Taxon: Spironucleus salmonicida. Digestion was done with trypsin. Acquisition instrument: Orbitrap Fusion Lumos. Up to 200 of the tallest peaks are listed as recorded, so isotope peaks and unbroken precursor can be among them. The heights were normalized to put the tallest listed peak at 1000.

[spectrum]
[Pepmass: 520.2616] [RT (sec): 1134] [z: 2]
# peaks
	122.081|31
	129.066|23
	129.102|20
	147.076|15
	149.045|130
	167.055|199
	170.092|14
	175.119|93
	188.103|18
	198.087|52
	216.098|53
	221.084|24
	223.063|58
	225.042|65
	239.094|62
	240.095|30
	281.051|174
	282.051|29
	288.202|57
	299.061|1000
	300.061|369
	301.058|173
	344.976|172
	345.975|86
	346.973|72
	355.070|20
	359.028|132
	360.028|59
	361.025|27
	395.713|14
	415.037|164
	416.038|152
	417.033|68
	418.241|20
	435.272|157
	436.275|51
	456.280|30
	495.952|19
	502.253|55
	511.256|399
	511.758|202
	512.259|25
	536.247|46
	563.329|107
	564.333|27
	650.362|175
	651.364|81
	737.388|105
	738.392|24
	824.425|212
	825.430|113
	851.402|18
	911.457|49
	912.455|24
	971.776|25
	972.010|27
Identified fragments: 175.12 -> y1 +R, 288.20 -> y2 +L, 435.27 -> y3 +F, 563.33 -> y4 +Q, 650.36 -> y5 +S, 737.39 -> y6 +S, 824.43 -> y7 +S, 911.46 -> y8 +S, 216.10 -> b2 +QS, 418.24 -> y3-NH3, 198.09 -> b2-H2O, 188.10 -> a2, 511.26 -> precursor-H2O++, 436.28 -> y3 isotope, 511.76 -> precursor-H2O++ isotope, 512.26 -> precursor-H2O++ 2nd isotope, 564.33 -> y4 isotope, 651.36 -> y5 isotope, 738.39 -> y6 isotope, 825.43 -> y7 isotope, 912.46 -> y8 isotope
Leading candidate: QSSSSQFLR [secure, 99%]
PTMs: none; Elemental formula: C43H70N14O16; Monoisotopic mass: 1038.5094 Da; Explained intensity: 36%; Protein: Transmembrane protein (SS50377_17686, V6LDV5); Position in protein: 66-74; Taxon: Spironucleus salmonicida; Observed mass: 1038.509 Da; Order not shown by the fragments: none